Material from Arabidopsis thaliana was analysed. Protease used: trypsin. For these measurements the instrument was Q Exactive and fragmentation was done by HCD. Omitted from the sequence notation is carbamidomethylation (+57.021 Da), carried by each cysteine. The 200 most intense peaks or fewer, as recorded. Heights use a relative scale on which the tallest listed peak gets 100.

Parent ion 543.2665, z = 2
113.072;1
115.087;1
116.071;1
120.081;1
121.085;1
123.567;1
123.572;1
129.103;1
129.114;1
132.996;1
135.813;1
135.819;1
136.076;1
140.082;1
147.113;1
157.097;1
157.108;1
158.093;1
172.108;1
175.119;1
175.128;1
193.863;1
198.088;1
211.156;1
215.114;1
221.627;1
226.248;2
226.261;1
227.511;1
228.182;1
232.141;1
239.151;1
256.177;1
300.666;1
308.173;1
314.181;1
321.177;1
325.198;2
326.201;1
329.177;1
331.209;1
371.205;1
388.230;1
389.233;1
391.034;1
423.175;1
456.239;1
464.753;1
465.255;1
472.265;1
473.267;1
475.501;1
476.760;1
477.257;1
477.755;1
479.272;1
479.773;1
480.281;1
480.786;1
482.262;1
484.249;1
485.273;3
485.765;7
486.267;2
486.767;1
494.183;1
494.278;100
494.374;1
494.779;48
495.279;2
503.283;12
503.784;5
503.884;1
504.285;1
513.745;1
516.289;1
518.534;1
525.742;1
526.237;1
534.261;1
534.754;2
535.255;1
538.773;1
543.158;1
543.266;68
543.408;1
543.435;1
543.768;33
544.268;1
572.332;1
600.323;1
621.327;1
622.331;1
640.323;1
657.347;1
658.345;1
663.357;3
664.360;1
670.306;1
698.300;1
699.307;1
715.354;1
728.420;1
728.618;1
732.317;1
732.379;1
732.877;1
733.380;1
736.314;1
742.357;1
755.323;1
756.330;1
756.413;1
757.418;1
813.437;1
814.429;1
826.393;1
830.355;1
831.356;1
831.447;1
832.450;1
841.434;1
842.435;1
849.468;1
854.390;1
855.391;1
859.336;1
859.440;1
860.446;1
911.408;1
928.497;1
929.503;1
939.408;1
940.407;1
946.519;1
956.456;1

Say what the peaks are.
175.119: y1 +R, 232.141: y2 +G, 331.209: y3 +V, 388.230: y4 +G, 516.289: y5 +Q, 663.357: y6 +F, 830.355: y7 +S(+79.97), 256.177: b2 +RV, 423.175: b3 +S(+79.97), 698.300: b5 +FQ, 755.323: b6 +G, 854.390: b7 +V, 911.408: b8 +G, 157.108: y1-18, 158.093: y1-17, 215.114: y2-17, 314.181: y3-17, 371.205: y4-17, 732.379: y7-98, 831.447: y8-98, 239.151: b2-17, 325.198: b3-98, 472.265: b4-98, 600.323: b5-98, 300.666: b5-98^2, 657.347: b6-98, 329.177: b6-98^2, 756.413: b7-98, 813.437: b8-98, 129.114: a1, 228.182: a2, 670.306: a5, 826.393: a7, 494.278: p-98^2, 534.261: p-18^2, 534.754: p-17^2, 543.266: p^2, 129.103: int GV-28, 157.097: int GV, 120.081: immonium F, 326.201: b3-98 13C, 389.233: y4 13C, 494.779: p-98^2 13C, 495.279: p-98^2 13C2, 535.255: p-17^2 13C, 543.768: p^2 13C, 544.268: p^2 13C2, 658.345: b6-98 13C, 664.360: y6 13C, 699.307: b5 13C, 733.380: y7-98 13C, 756.330: b6 13C, 757.418: b7-98 13C, 831.356: y7 13C, 832.450: y8-98 13C, 855.391: b7 13C

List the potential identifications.
1. RVS(+79.97)FQGVGR	99%

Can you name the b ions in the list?
b2, b3, b5, b6, b7 and b8.

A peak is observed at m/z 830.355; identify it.
For m/z 830.355, the assignment is y7: the last 7 residues (SFQGVGR), charge 1+.